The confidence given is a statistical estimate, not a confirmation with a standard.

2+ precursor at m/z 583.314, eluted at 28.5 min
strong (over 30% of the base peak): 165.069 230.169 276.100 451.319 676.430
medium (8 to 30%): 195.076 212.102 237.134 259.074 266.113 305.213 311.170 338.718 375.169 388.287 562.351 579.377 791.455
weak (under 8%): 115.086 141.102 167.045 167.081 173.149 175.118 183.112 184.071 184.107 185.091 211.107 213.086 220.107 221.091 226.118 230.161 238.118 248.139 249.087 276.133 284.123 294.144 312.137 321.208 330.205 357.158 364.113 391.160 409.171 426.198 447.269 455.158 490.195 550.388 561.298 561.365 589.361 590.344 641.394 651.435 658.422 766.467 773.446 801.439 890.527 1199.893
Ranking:
- M(ox)QVDPQK(tmtpro) (confidence 99%)
Modifications: oxidation on M1 and a TMTpro tag on K7; Molecular formula: C43[13C]7H85N11[15N]2O16S; Calculated mass: 1164.6133 Da; Intensity explained: 56%; Bonds covered: 5 of 6; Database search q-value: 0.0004; Source protein: Solute carrier family 25 member 3 (Slc25a3, Q8VEM8); Location: 88-94; Measured neutral mass: 1164.613 Da; Order taken from the database: M1-Q2
Peaks accounted for: 451.319 is y1; 579.377 is y2; 676.430 is y3; 791.455 is y4; 890.527 is y5; 276.100 is b2; 375.169 is b3; 490.195 is b4; 561.365 is y2-H2O; 562.351 is y2-NH3; 658.422 is y3-H2O; 773.446 is y4-H2O; 212.102 is b2-CH4SO; 259.074 is b2-NH3; 311.170 is b3-CH4SO; 357.158 is b3-H2O; 426.198 is b4-CH4SO; 185.091 is int. DP-CO; 213.086 is int. DP; 226.118 is int. PQ; 305.213 is cleaved tag

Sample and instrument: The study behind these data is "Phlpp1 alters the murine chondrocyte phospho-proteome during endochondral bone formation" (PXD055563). Source species: Mus musculus. Sample conditions: material: chondrocytes; extract: total protein (unenriched); fraction: 10. Digestion protease: trypsin. Note that the instrument was Orbitrap Fusion Lumos.